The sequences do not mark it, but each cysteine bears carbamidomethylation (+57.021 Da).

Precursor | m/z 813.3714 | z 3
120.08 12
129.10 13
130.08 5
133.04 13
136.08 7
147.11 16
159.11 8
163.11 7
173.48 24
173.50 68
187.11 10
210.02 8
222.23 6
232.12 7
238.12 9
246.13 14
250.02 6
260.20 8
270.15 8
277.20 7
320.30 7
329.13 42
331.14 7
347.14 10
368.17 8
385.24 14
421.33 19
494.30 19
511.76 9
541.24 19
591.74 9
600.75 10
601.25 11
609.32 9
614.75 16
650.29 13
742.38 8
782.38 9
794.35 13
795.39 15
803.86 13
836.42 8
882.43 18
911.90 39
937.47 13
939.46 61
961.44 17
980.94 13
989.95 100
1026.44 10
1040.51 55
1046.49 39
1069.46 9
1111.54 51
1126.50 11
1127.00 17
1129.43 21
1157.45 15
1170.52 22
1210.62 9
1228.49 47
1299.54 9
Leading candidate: VSCLGVTDDGMAVATGSWDSFLK + a sodium ion in place of a proton (+21.982 Da) (site open)
How sure: 0.90
Competing matches: none
Neutral mass: 2437.092 Da
Peak identities:
* 120.08 = imm(F)
* 129.10 = y1-H2O
* 130.08 = y1-NH3
* 133.04 = imm(C(cam))
* 147.11 = y1
* 159.11 = a2
* 187.11 = b2
* 260.20 = y2
* 329.13 = b3-H2O
* 331.14 = CLG internal
* 347.14 = b3
* 494.30 = y4
* 511.76 = y9-H2O²⁺
* 609.32 = y5
* 795.39 = y6
* 803.86 = y15²⁺
* 882.43 = y7
* 911.90 = y17²⁺
* 939.46 = y8
* 961.44 = y18²⁺
* 980.94 = y19-H2O²⁺
* 989.95 = y19²⁺
* 1026.44 = b10
* 1040.51 = y9
* 1046.49 = y20²⁺
* 1111.54 = y10
* 1126.50 = y21²⁺
* 1127.00 = y21²⁺ iso1
* 1157.45 = b11
* 1210.62 = y11
* 1228.49 = b12

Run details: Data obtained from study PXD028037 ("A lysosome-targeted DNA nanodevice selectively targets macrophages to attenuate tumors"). The sample was obtained from Mus musculus. Peptides were produced with trypsin as the protease. Instrument: Orbitrap Fusion Lumos (fragmentation by HCD).